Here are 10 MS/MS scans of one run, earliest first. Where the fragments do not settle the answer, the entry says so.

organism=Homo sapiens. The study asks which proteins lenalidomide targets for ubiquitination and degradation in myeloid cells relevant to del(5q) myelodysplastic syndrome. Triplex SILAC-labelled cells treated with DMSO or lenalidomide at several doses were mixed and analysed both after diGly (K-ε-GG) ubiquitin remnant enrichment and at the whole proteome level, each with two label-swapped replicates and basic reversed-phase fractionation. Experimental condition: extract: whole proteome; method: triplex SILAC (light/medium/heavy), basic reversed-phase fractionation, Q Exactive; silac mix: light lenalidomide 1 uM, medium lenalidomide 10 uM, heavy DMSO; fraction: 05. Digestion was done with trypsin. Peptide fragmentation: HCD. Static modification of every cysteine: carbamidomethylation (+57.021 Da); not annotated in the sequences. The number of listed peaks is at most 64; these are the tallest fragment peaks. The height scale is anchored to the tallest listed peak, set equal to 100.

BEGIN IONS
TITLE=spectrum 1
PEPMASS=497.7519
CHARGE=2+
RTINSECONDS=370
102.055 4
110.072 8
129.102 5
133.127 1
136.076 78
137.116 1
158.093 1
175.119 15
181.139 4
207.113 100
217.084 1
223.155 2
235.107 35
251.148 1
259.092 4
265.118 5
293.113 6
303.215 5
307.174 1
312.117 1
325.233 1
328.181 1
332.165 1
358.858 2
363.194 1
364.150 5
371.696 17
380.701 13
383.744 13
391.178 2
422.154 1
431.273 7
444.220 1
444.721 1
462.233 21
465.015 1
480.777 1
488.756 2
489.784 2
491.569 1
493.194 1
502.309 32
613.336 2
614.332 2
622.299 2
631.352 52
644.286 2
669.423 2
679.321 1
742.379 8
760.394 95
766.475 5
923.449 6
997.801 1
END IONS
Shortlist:
#1 AYEEAQKR: 99%
Species: Homo sapiens
Observed mass: 993.489 Da
Order not fixed by the main ion series: none
Peak identities:
imm. E: 102.06
imm. Y: 136.08
y1-NH3: 158.09
y1: 175.12
a2: 207.11
b2: 235.11
EE internal: 259.09
YE-CO internal: 265.12
YE internal: 293.11
y2: 303.22
y5-H2O^2: 307.17
b3: 364.15
y6-H2O^2: 371.70
y6^2: 380.70
YEE internal: 422.15
y3: 431.27
y7^2: 462.23
b4: 493.19
y4: 502.31
y5-H2O: 613.34
y5-NH3: 614.33
y5: 631.35
y6-H2O: 742.38
y6: 760.39
y7: 923.45

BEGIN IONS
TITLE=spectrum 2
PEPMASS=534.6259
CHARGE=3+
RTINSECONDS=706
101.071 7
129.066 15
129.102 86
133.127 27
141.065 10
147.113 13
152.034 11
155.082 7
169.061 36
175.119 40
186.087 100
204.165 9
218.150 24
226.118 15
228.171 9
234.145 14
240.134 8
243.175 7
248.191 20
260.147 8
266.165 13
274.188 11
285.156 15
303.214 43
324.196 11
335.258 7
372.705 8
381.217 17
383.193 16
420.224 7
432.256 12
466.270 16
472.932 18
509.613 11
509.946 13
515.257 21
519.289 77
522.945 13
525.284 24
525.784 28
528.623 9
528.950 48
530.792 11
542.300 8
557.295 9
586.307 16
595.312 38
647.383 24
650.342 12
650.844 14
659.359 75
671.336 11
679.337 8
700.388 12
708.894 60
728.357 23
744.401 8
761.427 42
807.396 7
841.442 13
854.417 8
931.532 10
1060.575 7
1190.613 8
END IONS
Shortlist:
#1 GQVKEEGINKSEKR: 99%
Species: Homo sapiens
Observed mass: 1600.856 Da
Order not fixed by the main ion series: G1-Q2
Peak identities:
imm. Q: 101.07
b2-NH3: 169.06
y1: 175.12
b2: 186.09
VK internal: 228.17
y4^2: 260.15
b3: 285.16
y2: 303.21
y5^2: 324.20
y6-NH3^2: 372.71
y6^2: 381.22
y3: 432.26
y8^2: 466.27
y12^3: 472.93
y4: 519.29
precursor-H2O^3: 528.62
precursor-NH3^3: 528.95
y9^2: 530.79
y10-H2O^2: 586.31
y10^2: 595.31
y5: 647.38
y11-NH3^2: 650.84
y11^2: 659.36
b6: 671.34
y12^2: 708.89
b7: 728.36
y6-NH3: 744.40
y6: 761.43
b8: 841.44
y8: 931.53
y9: 1060.58

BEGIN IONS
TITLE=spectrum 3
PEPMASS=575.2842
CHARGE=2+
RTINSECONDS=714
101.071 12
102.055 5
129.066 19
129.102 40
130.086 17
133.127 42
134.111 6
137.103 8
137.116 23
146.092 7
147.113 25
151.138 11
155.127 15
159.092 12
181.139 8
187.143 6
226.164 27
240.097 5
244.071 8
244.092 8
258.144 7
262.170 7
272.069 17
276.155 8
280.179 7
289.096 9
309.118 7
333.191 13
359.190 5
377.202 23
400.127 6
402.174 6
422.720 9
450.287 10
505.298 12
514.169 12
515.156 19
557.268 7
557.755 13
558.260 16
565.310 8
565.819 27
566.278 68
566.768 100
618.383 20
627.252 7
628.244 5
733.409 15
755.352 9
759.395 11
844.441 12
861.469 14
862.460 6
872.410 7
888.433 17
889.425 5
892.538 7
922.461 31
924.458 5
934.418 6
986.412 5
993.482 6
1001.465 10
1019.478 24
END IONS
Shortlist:
#1 QCQDLKTEK: 99%
Species: Homo sapiens
Observed mass: 1148.554 Da
Order not fixed by the main ion series: Q1-C2
Peak identities:
a1: 101.07
imm. E: 102.06
y1-H2O: 129.10
y1-NH3: 130.09
y1: 147.11
QD internal: 244.09
y2-H2O: 258.14
b2-NH3: 272.07
y2: 276.16
b2: 289.10
y3-H2O: 359.19
y3: 377.20
b3-NH3: 400.13
y7-NH3^2: 422.72
y4: 505.30
b4-H2O: 514.17
b4-NH3: 515.16
precursor-H2O^2: 566.28
precursor-NH3^2: 566.77
y5: 618.38
b5-H2O: 627.25
b5-NH3: 628.24
y6: 733.41
b6-H2O: 755.35
y7-NH3: 844.44
y7: 861.47

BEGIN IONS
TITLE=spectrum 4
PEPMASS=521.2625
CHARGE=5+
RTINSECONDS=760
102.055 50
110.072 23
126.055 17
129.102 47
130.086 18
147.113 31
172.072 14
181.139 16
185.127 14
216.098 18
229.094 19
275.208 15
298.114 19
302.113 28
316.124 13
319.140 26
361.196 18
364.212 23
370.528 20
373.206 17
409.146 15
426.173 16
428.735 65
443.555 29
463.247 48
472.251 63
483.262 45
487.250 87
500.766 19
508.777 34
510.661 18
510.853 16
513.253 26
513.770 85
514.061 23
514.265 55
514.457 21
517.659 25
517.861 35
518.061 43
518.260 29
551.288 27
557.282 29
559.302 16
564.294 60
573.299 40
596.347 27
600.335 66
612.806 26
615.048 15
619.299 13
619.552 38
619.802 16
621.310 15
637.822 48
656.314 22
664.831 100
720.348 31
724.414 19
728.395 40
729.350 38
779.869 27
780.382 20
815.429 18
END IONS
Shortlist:
#1 RRSEVVESTTESQDKENSHQKK: 90%
Species: Homo sapiens
Observed mass: 2601.276 Da
Order not fixed by the main ion series: R1-V6, D14-Q20
Peak identities:
imm. E: 102.06
imm. H: 110.07
y1-H2O: 129.10
y1-NH3: 130.09
y1: 147.11
SQ internal: 216.10
y2: 275.21
b6^2: 364.21
b7^2: 428.74
y11^3: 443.56
b8-H2O^2: 463.25
b8^2: 472.25
b9-H2O^2: 513.77
b9-NH3^2: 514.27
precursor-H2O^5: 517.66
precursor-NH3^5: 517.86
precursor-NH3^5 13C: 518.06
precursor-NH3^5 13C2: 518.26
y9^2: 557.28
b10-H2O^2: 564.29
b10^2: 573.30
y10-NH3^2: 612.81
y10^2: 621.31
b11^2: 637.82
y11-NH3^2: 656.31
y11^2: 664.83
y12-H2O^2: 720.35
y12^2: 729.35
y13^2: 779.87

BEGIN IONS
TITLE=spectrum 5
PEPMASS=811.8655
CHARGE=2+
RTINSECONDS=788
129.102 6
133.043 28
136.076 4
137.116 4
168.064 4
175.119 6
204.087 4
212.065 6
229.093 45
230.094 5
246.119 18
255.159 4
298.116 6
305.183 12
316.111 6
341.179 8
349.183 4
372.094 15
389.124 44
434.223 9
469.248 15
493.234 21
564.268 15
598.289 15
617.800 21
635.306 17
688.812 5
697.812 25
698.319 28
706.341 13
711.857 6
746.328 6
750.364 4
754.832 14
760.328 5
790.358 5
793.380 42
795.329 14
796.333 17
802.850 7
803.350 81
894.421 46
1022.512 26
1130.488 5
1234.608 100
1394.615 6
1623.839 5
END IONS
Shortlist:
#1 NNCPDKTSAAAGSSSR: 99%
Species: Homo sapiens
Observed mass: 1621.716 Da
Order not fixed by the main ion series: P4-D5, G12-S13
Peak identities:
imm. C(cam): 133.04
y1: 175.12
b2-NH3: 212.07
b2: 229.09
b2 13C: 230.09
PDK internal: 341.18
y3: 349.18
b3-NH3: 372.09
b3: 389.12
y5: 493.23
y6: 564.27
y13^2: 617.80
y7: 635.31
y14-H2O^2: 688.81
y14^2: 697.81
y14^2 13C: 698.32
y8: 706.34
y15-NH3^2: 746.33
y15^2: 754.83
y9: 793.38
precursor-H2O^2: 802.85
precursor-NH3^2: 803.35
y10: 894.42
y11: 1022.51
b11: 1130.49
y13: 1234.61
y14: 1394.62

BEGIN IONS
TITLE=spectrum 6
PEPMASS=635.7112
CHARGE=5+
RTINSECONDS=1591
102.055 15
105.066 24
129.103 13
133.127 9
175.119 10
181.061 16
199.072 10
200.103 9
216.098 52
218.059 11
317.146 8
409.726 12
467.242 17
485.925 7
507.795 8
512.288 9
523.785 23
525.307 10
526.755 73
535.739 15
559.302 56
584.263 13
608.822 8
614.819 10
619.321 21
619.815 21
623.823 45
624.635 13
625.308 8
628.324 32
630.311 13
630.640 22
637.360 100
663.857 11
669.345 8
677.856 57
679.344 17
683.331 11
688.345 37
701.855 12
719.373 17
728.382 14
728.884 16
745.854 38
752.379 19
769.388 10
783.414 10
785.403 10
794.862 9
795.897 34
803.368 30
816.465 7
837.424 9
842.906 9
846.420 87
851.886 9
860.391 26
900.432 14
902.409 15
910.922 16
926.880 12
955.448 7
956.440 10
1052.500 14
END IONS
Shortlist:
#1 KKASN[Deamidated]GNARPETVTNDDEEALDEETKRR: 75%
#2 KKASNGN[Deamidated]ARPETVTNDDEEALDEETKRR: 15%
Species: Homo sapiens
Observed mass: 3173.520 Da
Peak identities, taking the likeliest candidate:
imm. E: 102.06
b2^2: 129.10
y1: 175.12
TN internal: 216.10
y6^2: 409.73
y7^2: 467.24
b14^3: 485.93
b5-H2O: 512.29
y8^2: 523.79
y9^2: 559.30
y10-H2O^2: 614.82
b12-H2O^2: 619.32
b12-NH3^2: 619.82
y10^2: 623.82
b12^2: 628.32
b13-NH3^2: 669.35
b13^2: 677.86
y11-H2O^2: 679.34
y11^2: 688.35
b14-H2O^2: 719.37
b14^2: 728.38
b14^2 13C: 728.88
y12^2: 745.85
b15^2: 785.40
y13-NH3^2: 794.86
y13^2: 803.37
b16^2: 842.91
y14-NH3^2: 851.89
y14^2: 860.39
b17^2: 900.43
y15-NH3^2: 902.41
y15^2: 910.92
b18-NH3^2: 956.44

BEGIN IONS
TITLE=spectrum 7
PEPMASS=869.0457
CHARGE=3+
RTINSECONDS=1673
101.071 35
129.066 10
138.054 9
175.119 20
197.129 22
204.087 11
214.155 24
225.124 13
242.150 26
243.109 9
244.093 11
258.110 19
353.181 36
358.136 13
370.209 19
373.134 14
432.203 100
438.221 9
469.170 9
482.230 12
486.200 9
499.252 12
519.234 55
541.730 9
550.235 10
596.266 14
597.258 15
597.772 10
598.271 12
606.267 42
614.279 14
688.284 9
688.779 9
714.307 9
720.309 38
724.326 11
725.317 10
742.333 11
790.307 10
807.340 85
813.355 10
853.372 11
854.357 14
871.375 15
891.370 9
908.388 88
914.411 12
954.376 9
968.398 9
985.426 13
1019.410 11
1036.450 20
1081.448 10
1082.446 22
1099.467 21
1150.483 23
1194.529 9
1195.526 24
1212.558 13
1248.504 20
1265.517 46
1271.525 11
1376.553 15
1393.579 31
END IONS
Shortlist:
#1 QLQEDQENNLQDNQTSNSSPCR: 99%
Species: Homo sapiens
Observed mass: 2604.115 Da
Order not fixed by the main ion series: Q1-L2, P20-C21
Peak identities:
a1: 101.07
y1: 175.12
a2: 214.16
b2-NH3: 225.12
b2: 242.15
NQ internal: 243.11
DQ internal: 244.09
QE internal: 258.11
b3-NH3: 353.18
ENN internal: 358.14
b3: 370.21
QED internal: 373.13
y3: 432.20
b4-NH3: 482.23
b4: 499.25
y4: 519.23
b5-H2O: 596.27
y5: 606.27
b5: 614.28
y12-H2O^2: 688.28
y12-NH3^2: 688.78
y6: 720.31
b6-H2O: 724.33
b6-NH3: 725.32
b6: 742.33
y7: 807.34
b7-H2O: 853.37
b7-NH3: 854.36
b7: 871.38
y8-NH3: 891.37
y8: 908.39
b8-NH3: 968.40
b8: 985.43
y9: 1036.45
b9-H2O: 1081.45
b9-NH3: 1082.45
b9: 1099.47
y10: 1150.48
b10-H2O: 1194.53
b10-NH3: 1195.53
b10: 1212.56
y11: 1265.52
y12-NH3: 1376.55
y12: 1393.58

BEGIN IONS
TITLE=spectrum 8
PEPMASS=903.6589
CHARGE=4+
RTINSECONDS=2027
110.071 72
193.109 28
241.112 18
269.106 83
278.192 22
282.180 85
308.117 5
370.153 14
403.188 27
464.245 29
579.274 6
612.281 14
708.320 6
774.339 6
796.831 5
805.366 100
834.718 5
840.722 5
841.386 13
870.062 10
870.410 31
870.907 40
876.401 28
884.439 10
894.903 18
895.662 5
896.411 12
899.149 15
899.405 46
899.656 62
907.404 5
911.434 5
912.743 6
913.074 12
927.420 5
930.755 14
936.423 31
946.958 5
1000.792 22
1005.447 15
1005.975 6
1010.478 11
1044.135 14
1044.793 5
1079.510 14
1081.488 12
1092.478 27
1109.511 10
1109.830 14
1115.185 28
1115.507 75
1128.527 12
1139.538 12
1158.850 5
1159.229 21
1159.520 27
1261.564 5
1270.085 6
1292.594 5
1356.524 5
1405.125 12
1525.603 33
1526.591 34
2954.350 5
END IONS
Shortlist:
#1 HMTLEGEEENGEVHQAREDKSLSEAPEDTSTR: 90%
Species: Homo sapiens
Observed mass: 3610.606 Da
Order not fixed by the main ion series: L4-E5, G6-E12, V13-H14, Q15-K20, S21-L22, T29-R32
Peak identities:
imm. H: 110.07
a2: 241.11
b2: 269.11
b3: 370.15
y7^2: 403.19
y4: 464.25
y5: 579.27
b5: 612.28
y6: 708.32
b14^2: 796.83
y7: 805.37
b22^3: 840.72
y8: 876.40
precursor-H2O^4: 899.15
precursor-NH3^4: 899.41
precursor-NH3^4 13C: 899.66
b24^3: 912.74
b24^3 13C: 913.07
b25^3: 936.42
y27^3: 1000.79
y9: 1005.45
y18^2: 1010.48
y29^3: 1081.49
y10: 1092.48
y30^3: 1115.19
y20^2: 1128.53
y31^3: 1158.85
y23-NH3^2: 1270.09
y12: 1292.59
b12: 1356.52

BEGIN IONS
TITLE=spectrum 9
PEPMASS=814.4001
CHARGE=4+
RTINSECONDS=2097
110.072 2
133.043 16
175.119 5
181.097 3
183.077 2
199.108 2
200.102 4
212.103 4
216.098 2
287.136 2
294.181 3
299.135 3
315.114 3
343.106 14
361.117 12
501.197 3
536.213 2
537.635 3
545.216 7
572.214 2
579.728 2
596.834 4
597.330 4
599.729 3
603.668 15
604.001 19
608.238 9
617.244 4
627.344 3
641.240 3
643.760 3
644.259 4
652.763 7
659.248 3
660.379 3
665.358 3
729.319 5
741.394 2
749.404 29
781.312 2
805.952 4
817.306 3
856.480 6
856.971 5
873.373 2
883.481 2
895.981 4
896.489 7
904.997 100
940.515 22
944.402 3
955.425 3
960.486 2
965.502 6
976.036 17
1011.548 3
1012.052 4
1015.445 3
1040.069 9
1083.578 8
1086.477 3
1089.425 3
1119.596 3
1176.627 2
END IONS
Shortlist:
#1 EACPNSSASNASGAAAPTLPAHPSTLTHPQRR: 99%
Species: Homo sapiens
Observed mass: 3253.571 Da
Order not fixed by the main ion series: E1-C3, P4-N5, S7-A8, S9-A11, P20-A21, P23-R31
Peak identities:
imm. H: 110.07
imm. C(cam): 133.04
y1: 175.12
PT-H2O internal: 181.10
b2-H2O: 183.08
PT internal: 199.11
GAA internal: 200.10
PN internal: 212.10
ASG internal: 216.10
ASGA internal: 287.14
PNS internal: 299.14
b3-H2O: 343.11
b3: 361.12
y14^3: 537.64
b5: 572.21
y10^2: 596.83
y10^2 13C: 597.33
y16^3: 603.67
y16^3 13C: 604.00
y17^3: 627.34
b6-H2O: 641.24
b6: 659.25
y11^2: 665.36
y13^2: 749.40
y14^2: 805.95
b8: 817.31
y15^2: 856.48
y16-H2O^2: 895.98
y16-NH3^2: 896.49
y16^2: 905.00
y17^2: 940.52
y29^3: 965.50
y18^2: 976.04
y19^2: 1011.55
y19^2 13C: 1012.05
y20^2: 1040.07
y21^2: 1083.58
b11: 1089.43

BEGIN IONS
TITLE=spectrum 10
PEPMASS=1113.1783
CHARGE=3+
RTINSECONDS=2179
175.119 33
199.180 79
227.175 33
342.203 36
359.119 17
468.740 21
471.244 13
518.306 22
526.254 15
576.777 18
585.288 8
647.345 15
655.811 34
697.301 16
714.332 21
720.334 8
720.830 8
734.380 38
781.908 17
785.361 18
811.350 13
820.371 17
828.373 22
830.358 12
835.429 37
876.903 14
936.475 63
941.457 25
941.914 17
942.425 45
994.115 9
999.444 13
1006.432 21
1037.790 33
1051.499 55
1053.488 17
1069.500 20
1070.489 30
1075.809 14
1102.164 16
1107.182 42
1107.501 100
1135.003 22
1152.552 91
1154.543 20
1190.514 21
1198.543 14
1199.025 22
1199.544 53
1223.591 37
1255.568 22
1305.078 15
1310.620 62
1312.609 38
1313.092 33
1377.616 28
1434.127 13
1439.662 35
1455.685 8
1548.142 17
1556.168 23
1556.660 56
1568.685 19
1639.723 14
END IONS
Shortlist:
#1 LLDENENLQEKEGGEAEESATDTTSETNKR: 99%
Species: Homo sapiens
Observed mass: 3336.513 Da
Order not fixed by the main ion series: T27-K29
Peak identities:
y1: 175.12
a2: 199.18
b2: 227.18
b3: 342.20
DEN internal: 359.12
y8^2: 468.74
b4: 471.24
y4: 518.31
y9^2: 526.25
y10^2: 576.78
b5: 585.29
y5: 647.35
y12^2: 655.81
b6-NH3: 697.30
b6: 714.33
y13^2: 720.33
y13^2 13C: 720.83
y6: 734.38
b14^2: 785.36
b7-NH3: 811.35
y15^2: 820.37
b7: 828.37
y7: 835.43
b16-NH3^2: 876.90
y8: 936.48
b8: 941.46
y18^2: 941.91
y27^3: 999.44
y19^2: 1006.43
y28^3: 1037.79
y9: 1051.50
b9: 1069.50
y20^2: 1070.49
precursor-H2O^3: 1107.18
precursor-NH3^3: 1107.50
y21^2: 1135.00
y10: 1152.55
y22-NH3^2: 1190.51
b10: 1198.54
y22^2: 1199.03
y11: 1223.59
y23^2: 1255.57
y12: 1310.62
y24^2: 1312.61
y26^2: 1434.13
y13: 1439.66
b12: 1455.69
y28^2: 1556.17
y28^2 13C: 1556.66
y14: 1568.69
y15: 1639.72